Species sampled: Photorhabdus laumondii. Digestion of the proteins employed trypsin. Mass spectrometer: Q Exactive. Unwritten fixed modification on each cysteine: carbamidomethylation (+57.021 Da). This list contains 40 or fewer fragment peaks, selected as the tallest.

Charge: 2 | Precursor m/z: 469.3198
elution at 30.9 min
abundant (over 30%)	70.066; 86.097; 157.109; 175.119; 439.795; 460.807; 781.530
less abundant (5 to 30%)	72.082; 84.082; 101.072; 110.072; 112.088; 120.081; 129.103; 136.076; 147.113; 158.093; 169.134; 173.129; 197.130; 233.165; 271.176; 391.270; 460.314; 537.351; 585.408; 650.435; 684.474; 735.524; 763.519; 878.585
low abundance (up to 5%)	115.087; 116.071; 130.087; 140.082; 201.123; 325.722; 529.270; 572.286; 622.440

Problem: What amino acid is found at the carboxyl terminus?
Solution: The residue is arginine (R).

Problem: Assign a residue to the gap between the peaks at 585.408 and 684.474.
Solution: Gap: 99.066 | Match: valine (V) | Residue mass: 99.068

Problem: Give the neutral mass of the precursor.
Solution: Computed: 936.625 Da. Method: (m/z − 1.00728) × 2.

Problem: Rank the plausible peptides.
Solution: RPVIALIR (prob. 99%)

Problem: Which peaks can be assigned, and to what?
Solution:
mz,ion
70.066,Imm-P
72.082,Imm-V
86.097,Imm-L/I
112.088,Imm-R-NH3
157.109,y1-H2O+
158.093,y1-NH3+
169.134,int. PV-CO
175.119,y1+
197.130,int. PV
271.176,y2-NH3+
325.722,b6++
391.270,y7++
460.314,precursor-H2O++
460.807,precursor-NH3++
537.351,b5+
585.408,y5+
622.440,a6+
650.435,b6+
684.474,y6+
735.524,a7+
763.519,b7+
781.530,y7+

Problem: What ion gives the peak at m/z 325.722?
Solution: At m/z 325.722: b6++, corresponding to the first 6 residues (RPVIAL), charge 2+.

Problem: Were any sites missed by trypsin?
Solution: None.

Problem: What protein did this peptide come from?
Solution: NAD(P)H-binding protein (GPY51_01580, A0A6L9JMJ4), residues 26 to 33.